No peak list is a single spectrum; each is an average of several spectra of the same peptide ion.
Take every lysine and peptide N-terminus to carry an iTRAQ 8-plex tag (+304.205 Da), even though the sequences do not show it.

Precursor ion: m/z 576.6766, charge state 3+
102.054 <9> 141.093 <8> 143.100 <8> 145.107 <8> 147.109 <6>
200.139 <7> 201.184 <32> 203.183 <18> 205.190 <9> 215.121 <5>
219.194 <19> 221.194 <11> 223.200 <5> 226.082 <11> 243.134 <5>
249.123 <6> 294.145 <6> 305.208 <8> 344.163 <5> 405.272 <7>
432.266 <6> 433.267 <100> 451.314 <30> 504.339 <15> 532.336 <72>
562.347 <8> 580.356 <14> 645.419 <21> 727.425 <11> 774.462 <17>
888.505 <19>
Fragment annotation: {"y1 +K": 451.314, "y2 +E": 580.356, "y3 +F": 727.425, "b1 +Q": 433.267, "b2 +V": 532.336, "b3 +I": 645.419, "b4 +E": 774.462, "b5 +N": 888.505, "y2-H2O": 562.347, "a1": 405.272, "a2": 504.339, "int(IE)": 243.134, "Imm-E": 102.054, "cleaved tag": 305.208}
Best hit: QVIENIFEK
ID confidence: 99%
Molecular formula: C65[13C]14H130N18[15N]2O22

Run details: Taxon: Arabidopsis thaliana. Fragmentation was done with HCD.